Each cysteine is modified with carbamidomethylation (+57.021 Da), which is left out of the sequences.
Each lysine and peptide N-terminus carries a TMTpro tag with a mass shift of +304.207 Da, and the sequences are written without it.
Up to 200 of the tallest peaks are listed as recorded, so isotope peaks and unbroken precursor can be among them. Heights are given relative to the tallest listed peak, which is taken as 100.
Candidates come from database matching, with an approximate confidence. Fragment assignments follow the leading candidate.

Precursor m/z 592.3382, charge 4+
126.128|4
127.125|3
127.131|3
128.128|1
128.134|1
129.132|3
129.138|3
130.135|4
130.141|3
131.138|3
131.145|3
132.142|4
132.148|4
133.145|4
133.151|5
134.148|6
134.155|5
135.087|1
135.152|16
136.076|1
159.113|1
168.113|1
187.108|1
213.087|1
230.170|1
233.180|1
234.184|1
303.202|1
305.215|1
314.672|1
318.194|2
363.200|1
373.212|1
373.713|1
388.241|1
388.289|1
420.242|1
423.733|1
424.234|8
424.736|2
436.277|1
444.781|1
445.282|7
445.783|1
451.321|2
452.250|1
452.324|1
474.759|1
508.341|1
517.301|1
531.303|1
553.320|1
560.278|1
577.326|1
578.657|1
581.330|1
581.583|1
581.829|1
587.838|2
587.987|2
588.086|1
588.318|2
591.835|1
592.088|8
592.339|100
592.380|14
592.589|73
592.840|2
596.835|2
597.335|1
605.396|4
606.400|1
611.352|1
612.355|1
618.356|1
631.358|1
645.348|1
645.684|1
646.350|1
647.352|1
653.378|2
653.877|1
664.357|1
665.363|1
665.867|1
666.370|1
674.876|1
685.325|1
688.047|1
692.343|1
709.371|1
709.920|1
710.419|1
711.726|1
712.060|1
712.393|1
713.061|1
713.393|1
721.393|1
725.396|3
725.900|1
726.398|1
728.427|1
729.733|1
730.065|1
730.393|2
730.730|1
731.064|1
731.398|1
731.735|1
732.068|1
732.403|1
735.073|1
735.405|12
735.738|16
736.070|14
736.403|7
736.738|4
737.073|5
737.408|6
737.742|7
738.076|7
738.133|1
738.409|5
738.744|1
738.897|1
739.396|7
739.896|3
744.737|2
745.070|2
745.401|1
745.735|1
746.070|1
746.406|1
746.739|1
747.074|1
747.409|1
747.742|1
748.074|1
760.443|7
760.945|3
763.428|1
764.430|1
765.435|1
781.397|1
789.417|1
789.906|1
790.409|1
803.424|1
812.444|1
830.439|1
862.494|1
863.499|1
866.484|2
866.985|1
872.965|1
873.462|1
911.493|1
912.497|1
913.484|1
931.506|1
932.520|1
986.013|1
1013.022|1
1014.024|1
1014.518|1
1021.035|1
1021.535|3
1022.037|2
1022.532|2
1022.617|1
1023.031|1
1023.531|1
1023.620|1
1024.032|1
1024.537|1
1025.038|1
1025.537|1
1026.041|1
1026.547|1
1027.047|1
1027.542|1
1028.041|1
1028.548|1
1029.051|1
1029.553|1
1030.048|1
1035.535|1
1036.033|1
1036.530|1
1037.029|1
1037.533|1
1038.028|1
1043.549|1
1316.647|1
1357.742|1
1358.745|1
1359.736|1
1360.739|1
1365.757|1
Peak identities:
126.128	tag reporter
127.125	tag reporter
127.131	tag reporter
128.128	tag reporter
128.134	tag reporter
129.132	tag reporter
129.138	tag reporter
130.135	tag reporter
130.141	tag reporter
131.138	tag reporter
131.145	tag reporter
132.142	tag reporter
132.148	tag reporter
133.145	tag reporter
133.151	tag reporter
134.148	tag reporter
134.155	tag reporter
135.152	tag reporter
213.087	internal PD
303.202	y3^2
305.215	tag ion
318.194	b3^2
424.234	b5^2
424.736	b5^2+i
445.282	y5^2
445.783	y5^2+i
451.321	y1
452.324	y1+i
474.759	b6^2
508.341	y2
531.303	b7^2
553.320	y7^2
587.838	b8^2
587.987	b13^3
588.086	precursor-NH3^4
588.318	b13^3+i
592.339	precursor^4
592.589	precursor^4+i
592.840	precursor^4+2i
596.835	y8^2
597.335	y8^2+i
605.396	y3
606.400	y3+i
618.356	b3-NH3
631.358	b9^2
653.378	y9^2
653.877	y9^2+i
674.876	b10^2
709.920	y10^2
710.419	y10^2+i
730.393	b11-H2O^2
739.396	b11^2
739.896	b11^2+i
760.443	y11^2
760.945	y11^2+i
803.424	b12^2
830.439	b5-NH3
866.484	y13^2
866.985	y13^2+i
872.965	b13-NH3^2
873.462	b13-NH3^2+i
Ranking:
* SSRPDTLLSSEQRPGK (0.99)
Modifications: only the fixed ones
Theoretical neutral mass: 2365.3211 Da
Mass error: +1.1 ppm
Backbone bonds with an ion: 12 of 15
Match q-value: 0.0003
Protein: Microtubule-associated protein 1A (Map1a, Q9QYR6)
Protein positions: 2378-2393

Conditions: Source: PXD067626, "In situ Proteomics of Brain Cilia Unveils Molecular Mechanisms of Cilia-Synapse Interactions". Derived from Mus musculus. The sample: extract: streptavidin-enriched biotinylated proteins; fraction: fraction 7. Cleavage enzyme: trypsin. Fragmentation method: HCD.